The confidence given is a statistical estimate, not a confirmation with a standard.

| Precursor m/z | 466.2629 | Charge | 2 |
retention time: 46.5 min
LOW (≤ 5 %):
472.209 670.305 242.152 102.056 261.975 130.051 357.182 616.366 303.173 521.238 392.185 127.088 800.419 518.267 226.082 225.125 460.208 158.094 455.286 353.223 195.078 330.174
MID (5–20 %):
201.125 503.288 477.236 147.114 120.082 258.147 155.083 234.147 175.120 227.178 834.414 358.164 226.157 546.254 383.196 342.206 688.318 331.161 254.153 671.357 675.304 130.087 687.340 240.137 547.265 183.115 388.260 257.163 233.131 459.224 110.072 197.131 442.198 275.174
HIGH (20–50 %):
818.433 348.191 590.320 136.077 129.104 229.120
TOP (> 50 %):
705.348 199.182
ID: LLDLENSK
Certainty: 99%
Modifications: none | Formula: C40H70N10O15 | Monoisotopic mass: 930.5022 Da | Backbone bonds with an ion: 7 of 7 | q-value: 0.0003 | Residues the ladder does not order: none
Peak labels: {"102.056": "imm E", "129.104": "y1-H2O", "130.087": "y1-NH3", "147.114": "y1", "199.182": "a2", "201.125": "int. LD-CO", "227.178": "b2", "229.120": "int. LD", "234.147": "y2", "331.161": "y3-NH3", "342.206": "b3", "348.191": "y3", "357.182": "int. LEN", "358.164": "int. DLE", "459.224": "y4-H2O", "460.208": "y4-NH3", "472.209": "int. DLEN", "477.236": "y4", "590.320": "y5", "687.340": "y6-H2O", "688.318": "y6-NH3", "705.348": "y6", "800.419": "y7-H2O", "818.433": "y7"}

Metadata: Protease used: trypsin. Precursors were fragmented using HCD; instrument: Orbitrap Fusion Lumos.